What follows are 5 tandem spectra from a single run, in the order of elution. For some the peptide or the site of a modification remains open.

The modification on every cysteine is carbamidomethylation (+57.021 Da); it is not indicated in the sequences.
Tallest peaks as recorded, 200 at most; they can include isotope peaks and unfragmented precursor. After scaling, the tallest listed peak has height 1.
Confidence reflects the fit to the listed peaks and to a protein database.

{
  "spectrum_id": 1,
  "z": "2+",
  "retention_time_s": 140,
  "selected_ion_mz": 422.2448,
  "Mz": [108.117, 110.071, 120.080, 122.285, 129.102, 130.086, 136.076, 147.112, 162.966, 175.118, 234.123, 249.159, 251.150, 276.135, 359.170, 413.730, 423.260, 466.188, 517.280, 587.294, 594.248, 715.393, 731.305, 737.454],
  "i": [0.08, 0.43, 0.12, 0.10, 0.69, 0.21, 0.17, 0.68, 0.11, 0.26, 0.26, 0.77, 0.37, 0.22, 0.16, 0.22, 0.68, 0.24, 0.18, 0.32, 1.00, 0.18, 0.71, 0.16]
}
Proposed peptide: no peptide assigned

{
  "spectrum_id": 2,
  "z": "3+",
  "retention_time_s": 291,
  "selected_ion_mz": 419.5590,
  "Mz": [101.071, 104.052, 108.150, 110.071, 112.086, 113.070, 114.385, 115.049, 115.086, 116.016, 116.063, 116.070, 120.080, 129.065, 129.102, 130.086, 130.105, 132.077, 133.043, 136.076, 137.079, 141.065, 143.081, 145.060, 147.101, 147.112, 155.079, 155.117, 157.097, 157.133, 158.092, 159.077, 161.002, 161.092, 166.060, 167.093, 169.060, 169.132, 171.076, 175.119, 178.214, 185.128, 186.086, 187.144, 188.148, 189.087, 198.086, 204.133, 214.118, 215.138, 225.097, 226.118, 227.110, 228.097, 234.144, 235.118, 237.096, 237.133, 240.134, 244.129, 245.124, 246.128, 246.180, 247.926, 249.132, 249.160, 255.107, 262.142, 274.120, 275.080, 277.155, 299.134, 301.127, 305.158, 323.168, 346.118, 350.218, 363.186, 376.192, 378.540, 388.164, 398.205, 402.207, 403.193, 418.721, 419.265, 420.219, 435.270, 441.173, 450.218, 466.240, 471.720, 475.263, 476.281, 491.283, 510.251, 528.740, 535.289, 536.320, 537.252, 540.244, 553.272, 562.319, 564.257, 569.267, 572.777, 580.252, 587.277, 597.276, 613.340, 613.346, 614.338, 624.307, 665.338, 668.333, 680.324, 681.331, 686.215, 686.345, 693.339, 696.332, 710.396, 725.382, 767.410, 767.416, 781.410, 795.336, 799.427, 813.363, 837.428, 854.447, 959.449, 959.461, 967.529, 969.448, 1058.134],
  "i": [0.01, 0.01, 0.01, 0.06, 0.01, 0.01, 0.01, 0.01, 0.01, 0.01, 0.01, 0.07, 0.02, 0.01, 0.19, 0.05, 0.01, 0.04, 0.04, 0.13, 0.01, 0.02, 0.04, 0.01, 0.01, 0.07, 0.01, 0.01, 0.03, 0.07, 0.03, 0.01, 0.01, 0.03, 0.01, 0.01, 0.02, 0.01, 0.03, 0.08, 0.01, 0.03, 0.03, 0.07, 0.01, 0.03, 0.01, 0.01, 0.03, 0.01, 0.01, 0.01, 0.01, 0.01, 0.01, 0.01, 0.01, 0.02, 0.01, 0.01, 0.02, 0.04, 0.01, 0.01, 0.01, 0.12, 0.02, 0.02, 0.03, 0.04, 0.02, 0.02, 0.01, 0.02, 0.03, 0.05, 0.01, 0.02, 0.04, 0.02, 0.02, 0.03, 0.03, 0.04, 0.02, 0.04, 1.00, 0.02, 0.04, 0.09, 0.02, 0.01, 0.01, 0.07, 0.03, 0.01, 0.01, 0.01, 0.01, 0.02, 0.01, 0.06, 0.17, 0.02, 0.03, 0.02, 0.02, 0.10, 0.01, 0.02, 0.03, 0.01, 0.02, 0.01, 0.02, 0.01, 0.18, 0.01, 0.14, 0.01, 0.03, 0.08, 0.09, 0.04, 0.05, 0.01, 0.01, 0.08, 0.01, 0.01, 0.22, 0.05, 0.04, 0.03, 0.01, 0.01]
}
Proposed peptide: STTLSGPHSTIR (0.95)
Mass error: +2.5 ppm
Matched intensity: 15%
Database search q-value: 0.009
Explained peaks: 854.447: y8, 175.119: y1, 710.396: y6, 476.281: y4, 110.071: Imm-H, 767.416: y7, 967.529: y9, 158.092: y1-NH3, 161.092: a2, 189.087: b2, 171.076: b2-H2O, 613.340: y5, 262.142: a3, 475.263: y9-H2O²⁺, 112.086: Imm-R-NH3, 614.338: y5+i

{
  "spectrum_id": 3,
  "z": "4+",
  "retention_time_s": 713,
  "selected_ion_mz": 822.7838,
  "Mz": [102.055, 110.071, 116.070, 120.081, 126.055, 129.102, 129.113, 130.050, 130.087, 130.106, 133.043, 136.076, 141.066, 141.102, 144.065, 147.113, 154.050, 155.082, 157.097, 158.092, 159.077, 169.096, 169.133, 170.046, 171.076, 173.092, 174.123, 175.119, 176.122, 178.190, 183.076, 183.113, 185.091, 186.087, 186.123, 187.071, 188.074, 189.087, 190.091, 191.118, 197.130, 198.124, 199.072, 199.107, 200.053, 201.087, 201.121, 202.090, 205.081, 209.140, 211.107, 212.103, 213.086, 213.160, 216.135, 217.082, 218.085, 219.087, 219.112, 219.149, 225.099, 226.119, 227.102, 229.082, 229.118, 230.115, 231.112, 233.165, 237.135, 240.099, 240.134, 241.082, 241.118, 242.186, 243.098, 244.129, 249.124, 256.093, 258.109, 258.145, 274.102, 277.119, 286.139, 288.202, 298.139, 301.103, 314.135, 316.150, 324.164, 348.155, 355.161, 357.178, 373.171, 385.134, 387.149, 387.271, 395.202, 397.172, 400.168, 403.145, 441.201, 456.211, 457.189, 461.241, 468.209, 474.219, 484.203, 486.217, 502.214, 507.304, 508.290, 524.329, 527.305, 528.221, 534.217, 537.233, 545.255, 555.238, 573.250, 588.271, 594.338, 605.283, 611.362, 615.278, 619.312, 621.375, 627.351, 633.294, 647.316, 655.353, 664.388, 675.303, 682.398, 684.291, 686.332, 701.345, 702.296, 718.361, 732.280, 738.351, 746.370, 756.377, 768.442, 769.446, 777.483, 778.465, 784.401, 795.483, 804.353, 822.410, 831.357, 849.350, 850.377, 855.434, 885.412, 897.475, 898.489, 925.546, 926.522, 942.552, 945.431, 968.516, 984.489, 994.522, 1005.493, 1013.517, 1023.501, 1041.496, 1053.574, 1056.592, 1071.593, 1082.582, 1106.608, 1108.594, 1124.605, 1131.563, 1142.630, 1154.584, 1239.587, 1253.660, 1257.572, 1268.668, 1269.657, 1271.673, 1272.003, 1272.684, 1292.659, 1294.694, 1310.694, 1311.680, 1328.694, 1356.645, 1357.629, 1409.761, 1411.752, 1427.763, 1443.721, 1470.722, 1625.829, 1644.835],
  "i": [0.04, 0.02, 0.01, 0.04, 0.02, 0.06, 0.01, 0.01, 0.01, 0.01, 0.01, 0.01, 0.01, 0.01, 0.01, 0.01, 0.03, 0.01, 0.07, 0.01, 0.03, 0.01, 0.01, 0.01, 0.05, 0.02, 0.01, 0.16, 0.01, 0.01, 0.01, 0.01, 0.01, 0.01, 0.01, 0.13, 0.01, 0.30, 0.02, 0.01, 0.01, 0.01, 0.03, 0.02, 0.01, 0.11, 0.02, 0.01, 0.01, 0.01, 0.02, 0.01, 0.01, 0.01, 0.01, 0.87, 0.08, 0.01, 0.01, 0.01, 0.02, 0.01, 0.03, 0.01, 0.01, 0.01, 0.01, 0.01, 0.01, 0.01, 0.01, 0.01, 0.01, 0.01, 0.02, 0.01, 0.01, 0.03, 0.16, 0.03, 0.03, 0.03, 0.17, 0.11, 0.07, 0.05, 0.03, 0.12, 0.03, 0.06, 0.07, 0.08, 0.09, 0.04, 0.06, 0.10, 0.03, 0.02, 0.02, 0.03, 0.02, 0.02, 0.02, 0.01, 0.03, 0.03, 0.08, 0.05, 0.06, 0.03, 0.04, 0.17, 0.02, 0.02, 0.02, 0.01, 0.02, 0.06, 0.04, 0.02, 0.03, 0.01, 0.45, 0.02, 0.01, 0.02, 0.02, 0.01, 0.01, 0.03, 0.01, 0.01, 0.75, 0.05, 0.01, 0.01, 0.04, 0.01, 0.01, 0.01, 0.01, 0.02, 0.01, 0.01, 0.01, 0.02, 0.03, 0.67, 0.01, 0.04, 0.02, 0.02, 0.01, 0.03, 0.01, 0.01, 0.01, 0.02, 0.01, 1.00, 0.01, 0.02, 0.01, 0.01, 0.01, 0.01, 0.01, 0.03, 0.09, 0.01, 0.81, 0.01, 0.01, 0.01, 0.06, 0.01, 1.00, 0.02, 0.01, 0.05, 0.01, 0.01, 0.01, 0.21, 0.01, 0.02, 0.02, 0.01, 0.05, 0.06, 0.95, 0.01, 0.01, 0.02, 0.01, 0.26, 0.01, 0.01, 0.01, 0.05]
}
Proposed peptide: no peptide assigned

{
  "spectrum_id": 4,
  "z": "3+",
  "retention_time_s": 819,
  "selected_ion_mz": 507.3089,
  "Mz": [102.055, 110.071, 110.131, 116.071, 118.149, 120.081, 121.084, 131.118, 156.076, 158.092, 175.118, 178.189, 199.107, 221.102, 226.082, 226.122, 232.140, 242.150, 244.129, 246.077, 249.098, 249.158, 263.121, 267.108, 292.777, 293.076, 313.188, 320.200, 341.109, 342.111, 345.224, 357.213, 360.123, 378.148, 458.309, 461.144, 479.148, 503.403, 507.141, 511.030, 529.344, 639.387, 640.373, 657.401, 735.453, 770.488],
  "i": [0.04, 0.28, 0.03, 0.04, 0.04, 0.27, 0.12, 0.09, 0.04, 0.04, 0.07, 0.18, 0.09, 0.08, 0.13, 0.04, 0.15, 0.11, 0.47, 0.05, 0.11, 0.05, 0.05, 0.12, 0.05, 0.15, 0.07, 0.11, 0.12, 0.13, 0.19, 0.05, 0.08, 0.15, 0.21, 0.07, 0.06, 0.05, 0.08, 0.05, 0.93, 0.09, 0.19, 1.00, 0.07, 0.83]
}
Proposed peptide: no confident match

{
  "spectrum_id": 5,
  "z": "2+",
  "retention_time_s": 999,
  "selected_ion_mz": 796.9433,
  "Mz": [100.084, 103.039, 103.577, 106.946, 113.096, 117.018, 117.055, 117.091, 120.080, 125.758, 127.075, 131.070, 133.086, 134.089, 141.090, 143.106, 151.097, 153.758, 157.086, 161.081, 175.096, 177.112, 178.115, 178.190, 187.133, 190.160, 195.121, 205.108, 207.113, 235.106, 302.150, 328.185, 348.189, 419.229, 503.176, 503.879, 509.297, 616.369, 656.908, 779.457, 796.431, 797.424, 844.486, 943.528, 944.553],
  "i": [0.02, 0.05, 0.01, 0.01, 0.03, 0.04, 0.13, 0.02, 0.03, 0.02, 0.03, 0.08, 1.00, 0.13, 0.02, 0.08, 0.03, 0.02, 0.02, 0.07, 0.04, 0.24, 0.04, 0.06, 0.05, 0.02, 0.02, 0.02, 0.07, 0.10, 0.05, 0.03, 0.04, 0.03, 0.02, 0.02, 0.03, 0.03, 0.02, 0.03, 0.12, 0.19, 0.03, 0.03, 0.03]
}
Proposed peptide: not identified

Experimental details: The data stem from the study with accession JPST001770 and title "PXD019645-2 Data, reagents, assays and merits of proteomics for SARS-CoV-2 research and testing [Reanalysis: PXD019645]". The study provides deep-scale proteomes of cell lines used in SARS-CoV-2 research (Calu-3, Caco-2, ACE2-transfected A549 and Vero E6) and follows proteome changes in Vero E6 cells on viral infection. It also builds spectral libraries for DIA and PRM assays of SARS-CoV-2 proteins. Protease: trypsin. Recorded on Orbitrap Fusion Lumos.